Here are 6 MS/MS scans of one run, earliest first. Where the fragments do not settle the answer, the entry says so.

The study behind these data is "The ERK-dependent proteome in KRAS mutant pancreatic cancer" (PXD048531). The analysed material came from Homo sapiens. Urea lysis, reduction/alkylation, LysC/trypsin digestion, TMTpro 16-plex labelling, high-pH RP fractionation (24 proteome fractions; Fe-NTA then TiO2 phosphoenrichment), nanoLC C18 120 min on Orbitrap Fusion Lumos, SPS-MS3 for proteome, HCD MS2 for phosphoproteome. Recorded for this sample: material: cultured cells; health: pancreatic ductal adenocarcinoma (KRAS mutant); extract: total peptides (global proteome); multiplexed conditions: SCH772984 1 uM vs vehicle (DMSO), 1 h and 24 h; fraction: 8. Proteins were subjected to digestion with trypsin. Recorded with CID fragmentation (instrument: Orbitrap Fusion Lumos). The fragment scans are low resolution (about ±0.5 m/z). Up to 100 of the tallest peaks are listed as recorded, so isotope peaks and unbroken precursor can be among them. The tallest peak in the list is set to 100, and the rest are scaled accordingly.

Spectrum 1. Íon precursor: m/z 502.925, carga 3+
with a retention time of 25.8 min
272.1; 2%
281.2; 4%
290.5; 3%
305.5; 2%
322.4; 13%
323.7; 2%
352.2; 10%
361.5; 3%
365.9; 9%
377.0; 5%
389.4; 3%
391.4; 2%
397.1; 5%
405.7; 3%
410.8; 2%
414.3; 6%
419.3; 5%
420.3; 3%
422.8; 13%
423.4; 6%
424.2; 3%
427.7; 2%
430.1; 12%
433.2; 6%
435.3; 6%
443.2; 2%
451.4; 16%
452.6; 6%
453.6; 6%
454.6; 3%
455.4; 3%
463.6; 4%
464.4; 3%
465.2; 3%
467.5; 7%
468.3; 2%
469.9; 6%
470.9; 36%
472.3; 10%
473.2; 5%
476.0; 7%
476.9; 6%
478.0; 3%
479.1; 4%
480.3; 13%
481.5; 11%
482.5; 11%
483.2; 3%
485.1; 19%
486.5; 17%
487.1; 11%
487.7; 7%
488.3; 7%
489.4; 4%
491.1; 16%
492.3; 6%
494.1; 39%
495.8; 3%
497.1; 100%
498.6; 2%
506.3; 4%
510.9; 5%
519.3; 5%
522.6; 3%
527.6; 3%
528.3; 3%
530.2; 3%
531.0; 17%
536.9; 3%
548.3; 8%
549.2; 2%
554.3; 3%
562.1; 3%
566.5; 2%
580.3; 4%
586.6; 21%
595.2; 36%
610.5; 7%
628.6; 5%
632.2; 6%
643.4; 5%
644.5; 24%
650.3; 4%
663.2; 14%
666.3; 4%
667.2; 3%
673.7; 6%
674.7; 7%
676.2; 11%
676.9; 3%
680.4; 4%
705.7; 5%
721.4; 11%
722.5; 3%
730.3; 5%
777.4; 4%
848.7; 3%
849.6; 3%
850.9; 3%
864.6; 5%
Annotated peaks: [(435.3, "y3"), (506.3, "y4"), (643.4, "y5"), (322.4, "y5^2"), (730.3, "y6"), (365.9, "y6^2"), (422.8, "y7^2"), (480.3, "y8^2"), (419.3, "b1"), (548.3, "b2"), (663.2, "b3"), (777.4, "b4"), (497.1, "parent-18^3"), (549.2, "b2 M+1")]
Best hit: (tmtpro)-NEN(deam)NSHAFIR, 90%
Intensity explained: 25%
Order not fixed by the main ion series: F8-R10

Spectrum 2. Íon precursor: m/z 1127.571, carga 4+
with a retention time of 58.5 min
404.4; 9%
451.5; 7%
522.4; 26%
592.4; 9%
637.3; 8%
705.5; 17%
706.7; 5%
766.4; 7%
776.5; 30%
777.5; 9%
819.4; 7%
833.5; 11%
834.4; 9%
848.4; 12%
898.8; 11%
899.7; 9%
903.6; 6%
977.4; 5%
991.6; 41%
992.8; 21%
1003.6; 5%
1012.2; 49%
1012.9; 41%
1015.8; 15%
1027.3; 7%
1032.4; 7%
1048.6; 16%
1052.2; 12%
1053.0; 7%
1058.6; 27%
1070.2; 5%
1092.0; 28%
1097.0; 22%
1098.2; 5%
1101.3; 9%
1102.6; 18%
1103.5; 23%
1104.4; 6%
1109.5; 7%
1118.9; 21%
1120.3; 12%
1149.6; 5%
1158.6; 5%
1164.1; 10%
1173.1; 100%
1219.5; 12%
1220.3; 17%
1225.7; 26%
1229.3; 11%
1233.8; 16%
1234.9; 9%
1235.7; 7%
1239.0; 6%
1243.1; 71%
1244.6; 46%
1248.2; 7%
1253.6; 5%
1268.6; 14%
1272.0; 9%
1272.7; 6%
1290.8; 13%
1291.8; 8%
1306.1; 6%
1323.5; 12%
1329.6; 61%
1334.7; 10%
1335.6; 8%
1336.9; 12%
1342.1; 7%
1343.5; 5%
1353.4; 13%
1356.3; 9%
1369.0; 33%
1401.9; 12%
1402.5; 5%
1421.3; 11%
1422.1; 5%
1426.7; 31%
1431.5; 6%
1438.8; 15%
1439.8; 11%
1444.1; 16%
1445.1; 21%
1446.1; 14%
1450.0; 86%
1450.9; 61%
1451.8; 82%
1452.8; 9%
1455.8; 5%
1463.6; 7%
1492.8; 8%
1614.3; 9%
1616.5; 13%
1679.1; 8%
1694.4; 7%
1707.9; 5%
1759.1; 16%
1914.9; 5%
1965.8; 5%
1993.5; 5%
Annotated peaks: [(451.5, "y1"), (522.4, "y2"), (637.3, "y3"), (766.4, "y4"), (991.6, "y6"), (1012.2, "y12^2"), (1272.0, "y14^2"), (977.4, "y17^3"), (1015.8, "y18^3"), (1058.6, "y19^3"), (1097.0, "y20^3"), (1225.7, "y24^3"), (1244.6, "y25^3"), (1268.6, "y26^3"), (1306.1, "y27^3"), (1369.0, "y29^3"), (404.4, "b1"), (592.4, "b3"), (705.5, "b4"), (776.5, "b5"), (833.5, "b6"), (1334.7, "b11"), (1463.6, "b12"), (1707.9, "b14"), (1965.8, "b16"), (1027.3, "b17^2"), (1243.1, "b18^2"), (1356.3, "b20^2"), (1694.4, "b23^2"), (1759.1, "b24^2"), (1173.1, "b24^3"), (1248.2, "b26^3"), (1993.5, "b28^2"), (1329.6, "b28^3"), (1353.4, "b29^3"), (1102.6, "y7-18"), (1103.5, "y7-17"), (777.5, "b5 M+1"), (1104.4, "y7-17 M+1"), (1335.6, "b11 M+1")]
Best hit: (tmtpro)-VSTLAGPSSDDEN(deam)EEESK(tmtpro)PEK(tmtpro)EDEPQEDAK(tmtpro), 80%; alternatively (tmtpro)-VSTLAGPSSDDENEEESK(tmtpro)PEK(tmtpro)EDEPQEDAK(tmtpro) at M+1, 10%
Either deamidation, or the instrument picked a heavier isotope.

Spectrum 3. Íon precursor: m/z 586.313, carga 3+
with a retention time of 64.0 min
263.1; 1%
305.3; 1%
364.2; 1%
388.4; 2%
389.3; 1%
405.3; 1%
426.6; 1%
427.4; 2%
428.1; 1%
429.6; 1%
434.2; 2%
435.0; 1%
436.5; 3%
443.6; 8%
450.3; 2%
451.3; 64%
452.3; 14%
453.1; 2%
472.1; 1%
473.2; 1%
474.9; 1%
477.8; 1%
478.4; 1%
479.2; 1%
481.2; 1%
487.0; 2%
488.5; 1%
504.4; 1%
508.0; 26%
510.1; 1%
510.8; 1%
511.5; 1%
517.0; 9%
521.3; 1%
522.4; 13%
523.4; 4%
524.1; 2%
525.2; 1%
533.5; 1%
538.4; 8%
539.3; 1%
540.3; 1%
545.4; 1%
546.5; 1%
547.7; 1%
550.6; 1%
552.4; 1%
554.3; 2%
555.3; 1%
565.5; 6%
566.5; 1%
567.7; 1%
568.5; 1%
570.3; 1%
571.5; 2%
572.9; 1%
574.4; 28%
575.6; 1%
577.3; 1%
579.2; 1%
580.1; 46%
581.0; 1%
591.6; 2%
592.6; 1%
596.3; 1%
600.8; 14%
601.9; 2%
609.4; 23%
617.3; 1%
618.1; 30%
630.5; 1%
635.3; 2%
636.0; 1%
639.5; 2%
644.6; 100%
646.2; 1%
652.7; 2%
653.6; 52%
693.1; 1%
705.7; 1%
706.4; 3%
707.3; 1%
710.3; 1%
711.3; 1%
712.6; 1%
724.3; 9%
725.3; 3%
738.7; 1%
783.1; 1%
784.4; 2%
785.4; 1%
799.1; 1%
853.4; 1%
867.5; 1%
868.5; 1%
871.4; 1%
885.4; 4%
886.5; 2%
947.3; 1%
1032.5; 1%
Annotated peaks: [(451.3, "y1"), (538.4, "y2"), (724.3, "y4"), (885.4, "b5"), (517.0, "b6^2"), (653.6, "b9^2"), (706.4, "y4-18"), (427.4, "y5-18^2"), (508.0, "b6-18^2"), (600.8, "b8-18^2"), (644.6, "b9-18^2"), (580.1, "parent-18^3"), (452.3, "y1 M+1"), (539.3, "y2 M+1"), (707.3, "y4-18 M+1"), (725.3, "y4 M+1"), (886.5, "b5 M+1")]
Best hit: (tmtpro)-MTFNSFEGSK(tmtpro) at M+1, 99%
Intensity explained: 66%
Order not fixed by the main ion series: M1-S5, E7-G8

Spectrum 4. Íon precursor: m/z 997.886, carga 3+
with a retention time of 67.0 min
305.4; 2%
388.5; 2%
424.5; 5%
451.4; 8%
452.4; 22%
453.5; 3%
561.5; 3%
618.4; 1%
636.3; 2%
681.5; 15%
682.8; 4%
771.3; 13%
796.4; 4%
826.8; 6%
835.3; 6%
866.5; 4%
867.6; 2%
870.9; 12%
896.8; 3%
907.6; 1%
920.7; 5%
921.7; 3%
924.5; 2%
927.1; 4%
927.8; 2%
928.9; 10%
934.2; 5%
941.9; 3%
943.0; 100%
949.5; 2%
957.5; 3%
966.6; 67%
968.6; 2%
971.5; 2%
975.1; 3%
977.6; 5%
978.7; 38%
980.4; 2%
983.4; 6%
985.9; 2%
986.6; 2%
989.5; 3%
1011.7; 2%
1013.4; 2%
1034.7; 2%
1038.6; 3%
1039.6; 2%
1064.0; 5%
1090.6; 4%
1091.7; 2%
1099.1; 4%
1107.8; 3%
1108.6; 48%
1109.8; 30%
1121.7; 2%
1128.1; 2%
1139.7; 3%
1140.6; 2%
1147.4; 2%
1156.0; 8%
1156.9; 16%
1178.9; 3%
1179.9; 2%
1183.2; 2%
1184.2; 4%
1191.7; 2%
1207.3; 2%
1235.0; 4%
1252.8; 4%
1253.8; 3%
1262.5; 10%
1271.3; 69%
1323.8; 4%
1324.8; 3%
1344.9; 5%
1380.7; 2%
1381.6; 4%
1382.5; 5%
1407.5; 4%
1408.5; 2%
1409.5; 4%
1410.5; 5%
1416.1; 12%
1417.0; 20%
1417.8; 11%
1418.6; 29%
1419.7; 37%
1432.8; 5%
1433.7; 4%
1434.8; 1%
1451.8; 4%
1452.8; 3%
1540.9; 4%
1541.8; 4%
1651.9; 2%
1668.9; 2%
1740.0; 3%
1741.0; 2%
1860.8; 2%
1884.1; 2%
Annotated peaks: [(451.4, "y1"), (681.5, "y3"), (796.4, "y4"), (1011.7, "y6"), (1108.6, "y7"), (1540.9, "y8"), (771.3, "y8^2"), (835.3, "y9^2"), (1740.0, "y10"), (870.9, "y10^2"), (927.1, "y11^2"), (977.6, "y12^2"), (1013.4, "y13^2"), (1064.0, "y14^2"), (1178.9, "y16^2"), (452.4, "b1"), (866.5, "b5"), (1038.6, "b7"), (1139.7, "b8"), (1252.8, "b9"), (1323.8, "b10"), (1451.8, "b11"), (1884.1, "b12"), (943.0, "b12^2"), (1090.6, "y7-18"), (424.5, "a1"), (1262.5, "b18-18^2 or y18-17^2"), (453.5, "b1 M+1"), (867.6, "b5 M+1"), (1039.6, "b7 M+1"), (1091.7, "y7-18 M+1"), (1109.8, "y7 M+1"), (1140.6, "b8 M+1"), (1253.8, "b9 M+1"), (1324.8, "b10 M+1"), (1452.8, "b11 M+1"), (1541.8, "y8 M+1"), (1741.0, "y10 M+1")]
Best hit: (tmtpro)-FPSTETATLAQK(tmtpro)PSQDTEK(tmtpro), 99%
Intensity explained: 43%
Order not fixed by the main ion series: P2-S3, T4-E5, S14-Q15, T17-E18

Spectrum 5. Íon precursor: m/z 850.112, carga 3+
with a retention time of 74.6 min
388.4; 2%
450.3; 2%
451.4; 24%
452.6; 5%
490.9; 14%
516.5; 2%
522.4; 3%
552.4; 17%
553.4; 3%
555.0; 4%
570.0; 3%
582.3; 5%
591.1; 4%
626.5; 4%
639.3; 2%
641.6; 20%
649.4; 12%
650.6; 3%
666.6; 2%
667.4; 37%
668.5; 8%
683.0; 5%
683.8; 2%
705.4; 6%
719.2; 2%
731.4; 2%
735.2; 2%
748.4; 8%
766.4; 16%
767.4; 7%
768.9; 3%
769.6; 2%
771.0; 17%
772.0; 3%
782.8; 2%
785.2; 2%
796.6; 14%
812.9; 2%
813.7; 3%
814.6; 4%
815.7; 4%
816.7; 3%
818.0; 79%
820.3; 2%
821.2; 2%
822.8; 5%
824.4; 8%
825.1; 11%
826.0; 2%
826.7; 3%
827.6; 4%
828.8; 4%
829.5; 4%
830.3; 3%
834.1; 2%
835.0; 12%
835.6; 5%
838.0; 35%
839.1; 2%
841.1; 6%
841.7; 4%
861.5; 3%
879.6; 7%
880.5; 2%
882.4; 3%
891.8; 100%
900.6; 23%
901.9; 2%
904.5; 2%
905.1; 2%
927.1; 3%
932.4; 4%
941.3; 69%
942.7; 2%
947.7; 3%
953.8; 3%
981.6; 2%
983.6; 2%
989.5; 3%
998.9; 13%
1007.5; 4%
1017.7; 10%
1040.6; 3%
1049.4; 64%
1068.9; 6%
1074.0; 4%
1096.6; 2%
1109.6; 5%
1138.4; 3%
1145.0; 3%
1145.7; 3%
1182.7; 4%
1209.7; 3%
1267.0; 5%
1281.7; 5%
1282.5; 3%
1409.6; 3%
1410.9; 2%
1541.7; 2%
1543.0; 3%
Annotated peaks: [(451.4, "y1"), (552.4, "y2"), (667.4, "y3"), (766.4, "y4"), (879.6, "y5"), (983.6, "y16^2"), (582.3, "b3"), (900.6, "b7"), (1182.7, "b10"), (1281.7, "b11"), (641.6, "b11^2"), (771.0, "b13^2"), (835.0, "b14^2"), (891.8, "b15^2"), (941.3, "b16^2"), (998.9, "b17^2"), (1049.4, "b18^2"), (649.4, "y3-18"), (452.6, "y1 M+1"), (553.4, "y2 M+1"), (650.6, "y3-18 M+1"), (668.5, "y3 M+1"), (767.4, "y4 M+1"), (880.5, "y5 M+1")]
Best hit: (tmtpro)-GGYGGGM(ox)PANVQMQLVDTK(tmtpro) at M+1, 99%
Intensity explained: 55%
Order not fixed by the main ion series: G1-Y3, G4-M7, P8-N10, Q12-M13

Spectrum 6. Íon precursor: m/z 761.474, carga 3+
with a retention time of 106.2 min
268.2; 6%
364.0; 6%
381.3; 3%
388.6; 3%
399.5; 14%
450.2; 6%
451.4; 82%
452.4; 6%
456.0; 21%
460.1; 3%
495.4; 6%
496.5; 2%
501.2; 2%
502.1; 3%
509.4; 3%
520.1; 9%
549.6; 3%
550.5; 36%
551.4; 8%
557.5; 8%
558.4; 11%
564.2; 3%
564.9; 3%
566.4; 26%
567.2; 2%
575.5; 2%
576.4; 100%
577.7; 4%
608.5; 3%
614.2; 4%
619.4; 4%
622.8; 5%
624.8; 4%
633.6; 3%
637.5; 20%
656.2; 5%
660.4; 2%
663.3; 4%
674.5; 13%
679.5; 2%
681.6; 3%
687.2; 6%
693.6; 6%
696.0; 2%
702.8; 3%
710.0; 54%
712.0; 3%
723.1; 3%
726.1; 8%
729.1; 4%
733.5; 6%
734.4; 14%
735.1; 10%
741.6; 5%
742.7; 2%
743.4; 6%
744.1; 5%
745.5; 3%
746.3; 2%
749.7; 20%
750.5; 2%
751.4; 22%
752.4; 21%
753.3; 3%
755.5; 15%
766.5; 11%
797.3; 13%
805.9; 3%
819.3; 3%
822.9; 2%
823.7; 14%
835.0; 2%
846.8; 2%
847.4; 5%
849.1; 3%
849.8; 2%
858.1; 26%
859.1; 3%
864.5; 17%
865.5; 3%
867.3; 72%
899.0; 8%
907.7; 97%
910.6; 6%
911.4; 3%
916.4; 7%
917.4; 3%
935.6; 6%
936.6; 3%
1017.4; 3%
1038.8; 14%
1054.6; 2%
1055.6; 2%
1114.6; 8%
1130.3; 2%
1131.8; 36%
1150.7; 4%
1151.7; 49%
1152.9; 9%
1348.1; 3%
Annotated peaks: [(451.4, "y1"), (550.5, "y2"), (637.5, "y3"), (864.5, "y5"), (935.6, "y6"), (1131.8, "y8"), (566.4, "y8^2"), (558.4, "b3"), (399.5, "b6^2"), (910.6, "b7"), (456.0, "b7^2"), (1038.8, "b8"), (520.1, "b8^2"), (1151.7, "b9"), (576.4, "b9^2"), (674.5, "b11^2"), (710.0, "b12^2"), (766.5, "b13^2"), (823.7, "b14^2"), (867.3, "b15^2"), (733.5, "y4-18"), (557.5, "y8-18^2"), (858.1, "b15-18^2"), (907.7, "b16-18^2"), (734.4, "y4-17 or y11-18^2"), (755.5, "parent-18^3"), (452.4, "y1 M+1"), (551.4, "y2 M+1"), (865.5, "y5 M+1"), (936.6, "y6 M+1"), (1152.9, "b9 M+1")]
Best hit: (tmtpro)-PVGPAALQLPVALNSVK(tmtpro), 99%
Intensity explained: 71%
Order not fixed by the main ion series: P1-G3, P4-A6, P10-V11